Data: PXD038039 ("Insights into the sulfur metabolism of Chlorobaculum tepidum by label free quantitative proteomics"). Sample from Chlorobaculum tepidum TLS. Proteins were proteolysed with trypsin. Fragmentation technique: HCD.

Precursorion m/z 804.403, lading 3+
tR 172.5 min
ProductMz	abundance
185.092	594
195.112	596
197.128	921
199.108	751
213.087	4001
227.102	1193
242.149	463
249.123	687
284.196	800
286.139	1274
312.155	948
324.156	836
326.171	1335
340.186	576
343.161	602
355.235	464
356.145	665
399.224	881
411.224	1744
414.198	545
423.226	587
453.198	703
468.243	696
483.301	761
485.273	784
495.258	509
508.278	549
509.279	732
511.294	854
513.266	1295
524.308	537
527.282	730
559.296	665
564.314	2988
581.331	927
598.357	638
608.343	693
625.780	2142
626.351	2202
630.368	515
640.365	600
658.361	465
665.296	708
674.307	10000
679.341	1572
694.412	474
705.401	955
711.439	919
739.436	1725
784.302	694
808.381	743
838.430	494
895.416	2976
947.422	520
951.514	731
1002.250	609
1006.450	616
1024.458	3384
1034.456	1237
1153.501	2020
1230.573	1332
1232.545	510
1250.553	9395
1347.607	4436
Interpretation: AGVDGLLIPDLPPEESEDFLER, 99%
Intensity explained: 76%
Backbone bonds with an ion: 13 of 21
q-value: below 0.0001
From protein: Tryptophan synthase alpha chain (trpA, Q8KEZ7)
Taxon: Chlorobaculum tepidum
Order not fixed by the main ion series: A1-D4, G5-L6, P9-D10, F19-R22
Assignments: {"int. PD-CO": 185.092, "int. PP": 195.112, "int. PE-CO": 199.108, "int. PD": 213.087, "int. PE": 227.102, "int. GLL": 284.196, "int. DGL": 286.139, "int. PPE": 324.156, "int. IPD": 326.171, "b4": 343.161, "int. PEE": 356.145, "int. DGLL": 399.224, "int. PDLP": 423.226, "int. PPEE": 453.198, "a6": 485.273, "b6-H2O": 495.258, "b6": 513.266, "y4": 564.314, "a7": 598.357, "b7-H2O": 608.343, "y10^2": 625.780, "b7": 626.351, "y11-H2O^2": 665.296, "y11^2": 674.307, "y5": 679.341, "a8": 711.439, "b8": 739.436, "y6": 808.381, "y7": 895.416, "b10": 951.514, "y8-H2O": 1006.450, "y8": 1024.458, "y9": 1153.501, "y10-H2O": 1232.545, "y10": 1250.553, "y11": 1347.607}